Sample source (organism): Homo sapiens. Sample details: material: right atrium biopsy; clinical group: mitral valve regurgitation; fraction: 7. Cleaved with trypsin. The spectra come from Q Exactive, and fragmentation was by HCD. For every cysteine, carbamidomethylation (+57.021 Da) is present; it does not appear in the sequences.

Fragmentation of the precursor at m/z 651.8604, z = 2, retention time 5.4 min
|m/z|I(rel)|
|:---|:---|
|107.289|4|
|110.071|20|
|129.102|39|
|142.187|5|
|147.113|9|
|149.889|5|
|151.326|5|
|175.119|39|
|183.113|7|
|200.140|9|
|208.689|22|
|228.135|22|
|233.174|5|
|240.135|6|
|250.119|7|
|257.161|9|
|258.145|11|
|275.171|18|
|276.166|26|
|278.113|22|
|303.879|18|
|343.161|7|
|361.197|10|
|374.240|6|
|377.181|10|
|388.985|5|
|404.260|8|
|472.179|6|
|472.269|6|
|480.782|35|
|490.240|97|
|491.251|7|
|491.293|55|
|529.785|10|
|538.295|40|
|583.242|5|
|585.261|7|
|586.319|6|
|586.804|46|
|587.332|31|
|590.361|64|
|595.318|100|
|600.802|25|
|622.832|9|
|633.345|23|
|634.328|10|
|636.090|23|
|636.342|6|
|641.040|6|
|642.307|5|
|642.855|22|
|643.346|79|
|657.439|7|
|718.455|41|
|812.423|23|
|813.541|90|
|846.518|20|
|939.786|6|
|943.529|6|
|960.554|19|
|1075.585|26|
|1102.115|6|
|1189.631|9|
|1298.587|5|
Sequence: INDNQKVSKTR (prob. 0.99)
Precursor error: +0.8 ppm; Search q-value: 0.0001; From protein: Troponin T, cardiac muscle (TNNT2, P45379); Neutral mass: 1301.706 Da; Order taken from the database: none
Explained peaks: 175.12 y1+; 200.14 a2+; 228.14 b2+; 257.16 QK internal; 276.17 y2+; 343.16 b3+; 404.26 y3+; 472.18 NDNQ internal; 472.27 y8-NH3++; 480.78 y8++; 491.29 y4+; 529.79 y9-NH3++; 538.30 y9++; 585.26 b5+; 586.32 y10-H2O++; 586.80 y10-NH3++; 590.36 y5+; 595.32 y10++; 642.86 p-H2O++; 643.35 p-NH3++; 718.46 y6+; 812.42 b7+; 846.52 y7+; 943.53 y8-NH3+; 960.55 y8+; 1075.59 y9+; 1189.63 y10+